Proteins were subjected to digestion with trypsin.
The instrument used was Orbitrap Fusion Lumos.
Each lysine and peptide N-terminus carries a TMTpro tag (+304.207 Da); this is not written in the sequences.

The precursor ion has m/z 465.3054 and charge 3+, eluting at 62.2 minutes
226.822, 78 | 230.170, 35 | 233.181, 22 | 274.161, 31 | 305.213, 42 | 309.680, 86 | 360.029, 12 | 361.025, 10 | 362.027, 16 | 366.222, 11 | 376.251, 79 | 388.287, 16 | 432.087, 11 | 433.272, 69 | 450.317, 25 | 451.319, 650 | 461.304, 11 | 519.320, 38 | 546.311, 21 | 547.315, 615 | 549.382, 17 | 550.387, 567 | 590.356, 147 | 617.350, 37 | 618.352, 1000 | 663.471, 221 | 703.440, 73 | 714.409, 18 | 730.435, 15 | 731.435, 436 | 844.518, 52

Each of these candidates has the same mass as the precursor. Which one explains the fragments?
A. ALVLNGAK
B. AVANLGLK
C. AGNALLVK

Best fit: C
Totals of matched b and y ions: 2 for A, 2 for B and 9 for C.

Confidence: near certain, 99%
Ion assignments: 451.319 y1+, 550.387 y2+, 663.471 y3+, 376.251 b1+, 433.272 b2+, 547.315 b3+, 618.352 b4+, 731.435 b5+, 844.518 b6+, 714.409 b5-NH3+, 519.320 a3+, 590.356 a4+, 703.440 a5+, 305.213 whole tag